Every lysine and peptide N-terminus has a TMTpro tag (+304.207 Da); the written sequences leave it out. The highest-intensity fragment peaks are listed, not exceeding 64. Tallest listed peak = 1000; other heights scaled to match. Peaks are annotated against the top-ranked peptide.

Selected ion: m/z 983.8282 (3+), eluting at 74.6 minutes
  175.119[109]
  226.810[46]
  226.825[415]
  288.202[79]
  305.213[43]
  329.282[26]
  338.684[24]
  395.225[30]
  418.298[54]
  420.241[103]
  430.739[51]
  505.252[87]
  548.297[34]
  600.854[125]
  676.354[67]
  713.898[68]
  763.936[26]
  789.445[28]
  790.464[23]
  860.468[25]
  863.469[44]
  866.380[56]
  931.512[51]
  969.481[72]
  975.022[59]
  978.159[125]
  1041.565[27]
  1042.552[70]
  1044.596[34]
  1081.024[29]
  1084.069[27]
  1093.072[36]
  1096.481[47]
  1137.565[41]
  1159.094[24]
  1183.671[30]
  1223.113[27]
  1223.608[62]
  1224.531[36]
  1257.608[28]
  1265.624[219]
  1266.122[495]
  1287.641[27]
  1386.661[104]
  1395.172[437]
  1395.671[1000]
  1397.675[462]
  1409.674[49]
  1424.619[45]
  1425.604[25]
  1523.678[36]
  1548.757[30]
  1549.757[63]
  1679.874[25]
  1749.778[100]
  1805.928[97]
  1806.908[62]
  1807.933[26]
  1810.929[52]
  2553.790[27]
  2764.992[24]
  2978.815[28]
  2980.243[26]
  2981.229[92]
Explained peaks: 175.119 is y1, 305.213 is tag ion, 420.241 is b1, 505.252 is y4, 548.297 is b3, 600.854 is b9(2+), 676.354 is b4, 713.898 is b11(2+), 789.445 is b5, 860.468 is b6, 863.469 is b14(2+), 866.380 is y7, 931.512 is b7, 978.159 is precursor-NH3(3+), 1042.552 is b17(2+), 1044.596 is b8, 1081.024 is y19(2+), 1084.069 is b18-H2O(2+), 1093.072 is b18(2+), 1096.481 is y9, 1137.565 is y20(2+), 1183.671 is b9-NH3, 1223.113 is b20(2+), 1223.608 is b20(2+)+i, 1224.531 is y10, 1265.624 is y23(2+), 1266.122 is y23(2+)+i, 1424.619 is y12, 1523.678 is y13, 1749.778 is y15
Proposed peptide: DGAQLAALRPEVAEQTETMEQAMR
Match probability: 99%
Could also be: none
Modified residues: only the fixed ones | Calculated mass: 2948.4656 Da | Precursor mass error: -1.0 ppm | Bond coverage: 16 of 23 | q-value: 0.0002

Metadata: Digest: trypsin. MS/MS acquired on Orbitrap Fusion Lumos.